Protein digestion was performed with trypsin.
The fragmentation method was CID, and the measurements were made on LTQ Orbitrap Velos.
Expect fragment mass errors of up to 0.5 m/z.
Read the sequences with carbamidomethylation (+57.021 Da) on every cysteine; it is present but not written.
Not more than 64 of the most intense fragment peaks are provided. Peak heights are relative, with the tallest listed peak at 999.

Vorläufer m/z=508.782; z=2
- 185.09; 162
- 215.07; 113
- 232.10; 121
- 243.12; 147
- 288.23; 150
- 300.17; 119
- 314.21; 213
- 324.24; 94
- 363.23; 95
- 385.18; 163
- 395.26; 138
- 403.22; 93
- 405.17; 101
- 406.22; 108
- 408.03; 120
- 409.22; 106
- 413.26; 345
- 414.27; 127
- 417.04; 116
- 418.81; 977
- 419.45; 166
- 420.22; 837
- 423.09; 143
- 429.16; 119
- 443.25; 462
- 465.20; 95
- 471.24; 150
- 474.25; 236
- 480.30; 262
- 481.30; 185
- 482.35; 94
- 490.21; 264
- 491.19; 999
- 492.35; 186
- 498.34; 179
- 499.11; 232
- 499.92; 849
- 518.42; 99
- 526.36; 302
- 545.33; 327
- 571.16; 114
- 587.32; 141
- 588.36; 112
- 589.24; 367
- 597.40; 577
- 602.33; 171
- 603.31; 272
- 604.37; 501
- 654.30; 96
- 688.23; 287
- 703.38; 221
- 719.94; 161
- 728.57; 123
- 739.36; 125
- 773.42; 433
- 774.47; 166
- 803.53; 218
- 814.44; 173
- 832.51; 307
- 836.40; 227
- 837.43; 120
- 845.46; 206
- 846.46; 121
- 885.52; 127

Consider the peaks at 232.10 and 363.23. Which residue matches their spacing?
Between the peaks lies a gap of 131.13, matching methionine (M), for which the residue mass is 131.04.

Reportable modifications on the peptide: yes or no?
Nope.

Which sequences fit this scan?
LAEVLAGMGR (almost certain, 99%)

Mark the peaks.
185.09 [b2], 232.10 [y2], 314.21 [b3], 363.23 [y3], 385.18 [a4], 395.26 [b4-H2O], 403.22 [y4-NH3], 413.26 [b4], 414.27 [b4 isotope], 420.22 [y4], 474.25 [y5-NH3], 491.19 [y5], 492.35 [y5 isotope], 499.92 [precursor-H2O 2+], 526.36 [b5], 587.32 [y6-NH3], 597.40 [b6], 604.37 [y6], 703.38 [y7], 814.44 [y8-H2O or a9], 832.51 [y8], 885.52 [y9-H2O]

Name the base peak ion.
The peak at m/z 491.19 is the ion y5, which here means the last 5 residues (AGMGR), charge 1+.

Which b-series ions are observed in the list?
b2, b3, b4, b5 and b6.

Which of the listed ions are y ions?
y2, y3, y4, y5, y6, y7 and y8.